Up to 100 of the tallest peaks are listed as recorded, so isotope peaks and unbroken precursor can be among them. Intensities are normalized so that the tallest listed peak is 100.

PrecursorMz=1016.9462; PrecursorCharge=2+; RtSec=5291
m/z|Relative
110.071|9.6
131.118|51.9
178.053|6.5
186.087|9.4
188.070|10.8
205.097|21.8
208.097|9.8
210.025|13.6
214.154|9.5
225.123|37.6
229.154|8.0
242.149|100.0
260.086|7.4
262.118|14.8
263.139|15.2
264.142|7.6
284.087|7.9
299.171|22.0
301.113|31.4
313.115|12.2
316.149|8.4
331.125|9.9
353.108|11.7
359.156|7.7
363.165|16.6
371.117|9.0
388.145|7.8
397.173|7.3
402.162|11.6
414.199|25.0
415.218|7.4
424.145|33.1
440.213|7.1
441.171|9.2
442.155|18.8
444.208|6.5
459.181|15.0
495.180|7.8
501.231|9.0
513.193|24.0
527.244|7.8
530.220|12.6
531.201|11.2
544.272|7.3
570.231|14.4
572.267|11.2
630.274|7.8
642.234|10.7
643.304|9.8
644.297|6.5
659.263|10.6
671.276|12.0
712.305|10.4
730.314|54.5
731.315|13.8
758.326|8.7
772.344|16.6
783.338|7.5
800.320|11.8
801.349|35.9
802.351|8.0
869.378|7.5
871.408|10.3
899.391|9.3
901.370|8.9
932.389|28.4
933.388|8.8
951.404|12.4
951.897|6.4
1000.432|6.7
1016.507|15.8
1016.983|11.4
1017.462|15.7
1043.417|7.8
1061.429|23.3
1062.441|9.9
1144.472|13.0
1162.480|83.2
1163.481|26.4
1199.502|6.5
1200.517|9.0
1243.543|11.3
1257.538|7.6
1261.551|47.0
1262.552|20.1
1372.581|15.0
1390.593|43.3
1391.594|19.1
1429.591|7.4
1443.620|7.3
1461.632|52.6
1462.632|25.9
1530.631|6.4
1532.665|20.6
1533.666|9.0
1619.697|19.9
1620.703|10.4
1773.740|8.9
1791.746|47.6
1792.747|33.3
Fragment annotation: 110.071: imm(H) | 186.087: internal QG | 205.097: y1 | 214.154: a2 | 225.123: b2-NH3 | 242.149: b2 | 260.086: internal GDS | 262.118: y2 | 299.171: b3 | 301.113: internal QGD | 331.125: internal GDSA | 359.156: internal SAAE | 363.165: y3 | 388.145: internal QGDS | 397.173: b4-NH3 | 414.199: b4 | 501.231: b5 | 544.272: a6 | 572.267: b6 | 643.304: b7 | 712.305: y6-H2O | 730.314: y6 | 731.315: y6 isotope | 772.344: b8 | 783.338: y7-H2O | 801.349: y7 | 802.351: y7 isotope | 871.408: b9 | 932.389: y8 | 933.388: y8 isotope | 951.404: y18-H2O^2 | 951.897: y18-H2O^2 isotope | 1043.417: y9-H2O | 1061.429: y9 | 1062.441: y9 isotope | 1144.472: y10-H2O | 1162.480: y10 | 1163.481: y10 isotope | 1243.543: y11-H2O | 1261.551: y11 | 1262.552: y11 isotope | 1372.581: y12-H2O | 1390.593: y12 | 1391.594: y12 isotope | 1443.620: y13-H2O | 1461.632: y13 | 1462.632: y13 isotope | 1532.665: y14 | 1533.666: y14 isotope | 1619.697: y15 | 1620.703: y15 isotope | 1773.740: y17-H2O | 1791.746: y17 | 1792.747: y17 isotope
Best hit: IQGDSAAEVTEMAHTETGW
Conf.: 99%
PTMs: none | Theoretical neutral mass: 2031.8844 Da | Backbone bonds with an ion: 15 of 18 | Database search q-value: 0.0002 | Protein's organism: Homo sapiens | Measured neutral mass: 2031.878 Da

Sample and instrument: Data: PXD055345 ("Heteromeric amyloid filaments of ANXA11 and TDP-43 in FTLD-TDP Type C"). The specimen is from Homo sapiens. Sample conditions: material: prefrontal cortex, sarkosyl-insoluble filament extract; clinical group: FTLD-TDP type C; extract: sarkosyl-insoluble, chymotrypsin digest; fraction: 1. The sample was digested using chymotrypsin. How were the spectra acquired? On Q Exactive Plus, using HCD.